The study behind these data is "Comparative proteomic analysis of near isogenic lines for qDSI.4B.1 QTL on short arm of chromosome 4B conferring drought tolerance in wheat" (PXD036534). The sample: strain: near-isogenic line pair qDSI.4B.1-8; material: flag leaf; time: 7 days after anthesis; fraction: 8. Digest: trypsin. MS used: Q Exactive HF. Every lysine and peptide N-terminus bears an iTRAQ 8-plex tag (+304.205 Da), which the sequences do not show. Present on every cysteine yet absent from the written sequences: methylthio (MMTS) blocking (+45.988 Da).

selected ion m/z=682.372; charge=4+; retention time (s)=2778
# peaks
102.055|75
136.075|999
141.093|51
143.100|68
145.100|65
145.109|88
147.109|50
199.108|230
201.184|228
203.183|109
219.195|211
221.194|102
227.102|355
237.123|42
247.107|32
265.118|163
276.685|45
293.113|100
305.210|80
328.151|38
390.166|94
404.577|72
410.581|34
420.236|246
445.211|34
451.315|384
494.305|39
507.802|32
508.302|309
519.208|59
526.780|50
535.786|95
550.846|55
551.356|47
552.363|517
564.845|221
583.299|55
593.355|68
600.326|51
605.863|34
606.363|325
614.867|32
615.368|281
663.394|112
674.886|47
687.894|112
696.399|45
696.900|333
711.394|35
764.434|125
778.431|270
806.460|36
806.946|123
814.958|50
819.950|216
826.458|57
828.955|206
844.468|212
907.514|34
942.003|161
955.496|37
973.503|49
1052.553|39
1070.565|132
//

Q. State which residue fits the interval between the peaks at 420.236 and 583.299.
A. Taking the difference yields 163.063, in agreement with tyrosine (Y), residue mass 163.063.

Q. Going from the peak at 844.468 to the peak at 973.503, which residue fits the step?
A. The separation is 129.035, consistent with glutamate (E) at residue mass 129.043.

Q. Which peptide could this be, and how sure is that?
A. DYKLTYYTPEYETK
Est. probability: 0.99
Competing matches: none close

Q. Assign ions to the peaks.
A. 102.055 immonium E, 136.075 immonium Y, 199.108 int TP, 227.102 int PE, 237.123 int TY-CO, 247.107 int TY-H2O, 265.118 int TY, 276.685 y2²⁺, 293.113 int EY, 305.210 tag ion, 328.151 int TPE, 390.166 int PEY, 420.236 b1, 451.315 y1, 508.302 b3²⁺, 519.208 int PEYE, 526.780 y6-H2O²⁺, 535.786 y6²⁺, 552.363 y2, 564.845 b4²⁺, 583.299 b2, 606.363 b5-H2O²⁺, 615.368 b5²⁺, 663.394 y3-H2O, 687.894 b6-H2O²⁺, 696.900 b6²⁺, 778.431 b7²⁺, 819.950 b8-H2O²⁺, 826.458 y4-H2O, 828.955 b8²⁺, 844.468 y4, 942.003 b10²⁺, 955.496 y5-H2O, 973.503 y5, 1052.553 y6-H2O, 1070.565 y6

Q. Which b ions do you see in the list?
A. b1, b2, b3, b4, b5, b6, b7, b8 and b10.

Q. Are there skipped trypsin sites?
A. No cut occurred after K3, so the count is 1.

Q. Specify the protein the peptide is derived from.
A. Ribulose bisphosphate carboxylase large chain (rbcL, P11383), residues 19 to 32; number of other genes with the same peptide: 7.

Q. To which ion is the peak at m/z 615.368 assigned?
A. Identity of m/z 615.368: b5²⁺ - the first 5 residues (DYKLT), charge 2+.